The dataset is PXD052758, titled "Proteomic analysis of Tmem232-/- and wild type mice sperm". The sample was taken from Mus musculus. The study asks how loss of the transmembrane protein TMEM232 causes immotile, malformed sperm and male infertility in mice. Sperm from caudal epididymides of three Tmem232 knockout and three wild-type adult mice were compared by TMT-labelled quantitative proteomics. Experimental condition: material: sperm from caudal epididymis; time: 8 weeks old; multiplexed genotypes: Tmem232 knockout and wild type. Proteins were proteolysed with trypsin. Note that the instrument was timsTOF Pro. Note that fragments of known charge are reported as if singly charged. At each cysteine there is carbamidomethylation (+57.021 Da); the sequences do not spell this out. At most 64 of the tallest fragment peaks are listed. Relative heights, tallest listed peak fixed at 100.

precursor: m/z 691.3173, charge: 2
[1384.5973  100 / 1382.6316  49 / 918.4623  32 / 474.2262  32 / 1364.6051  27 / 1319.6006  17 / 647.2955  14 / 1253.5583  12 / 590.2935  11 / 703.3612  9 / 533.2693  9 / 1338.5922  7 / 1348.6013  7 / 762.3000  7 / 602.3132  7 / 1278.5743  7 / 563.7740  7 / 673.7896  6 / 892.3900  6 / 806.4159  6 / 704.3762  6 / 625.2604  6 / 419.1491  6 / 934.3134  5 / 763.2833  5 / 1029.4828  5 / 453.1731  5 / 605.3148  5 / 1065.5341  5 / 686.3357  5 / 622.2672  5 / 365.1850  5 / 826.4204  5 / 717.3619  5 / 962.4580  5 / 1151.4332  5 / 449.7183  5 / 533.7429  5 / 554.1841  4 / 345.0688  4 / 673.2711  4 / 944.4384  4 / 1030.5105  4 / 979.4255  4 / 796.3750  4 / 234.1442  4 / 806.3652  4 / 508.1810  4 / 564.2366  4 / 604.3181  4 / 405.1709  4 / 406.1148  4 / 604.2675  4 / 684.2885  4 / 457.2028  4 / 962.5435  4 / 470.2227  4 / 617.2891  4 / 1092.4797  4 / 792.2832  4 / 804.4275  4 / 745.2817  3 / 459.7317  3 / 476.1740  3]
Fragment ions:
| m/z | ion |
|---|---|
| 474.2262 | y4+ |
| 703.3612 | y6+ +TK |
| 804.4275 | y7+ +T |
| 918.4623 | y8+ +N |
| 459.7317 | y8++ |
| 1065.5341 | y9+ +F |
| 533.2693 | y9++ |
| 590.2935 | y10++ +N |
| 1092.4797 | b10+ |
| 604.2675 | b11++ +D |
| 457.2028 | y4-NH3+ |
| 686.3357 | y6-NH3+ |
| 762.3000 | b7-H2O+ |
| 763.2833 | b7-NH3+ |
Top candidate: DSNFNTTKPSDR
Confidence in the match: 99%
Lower-ranked matches: none
PTMs: none
Share of listed intensity explained: 24%
Backbone bonds with an ion: 8 of 11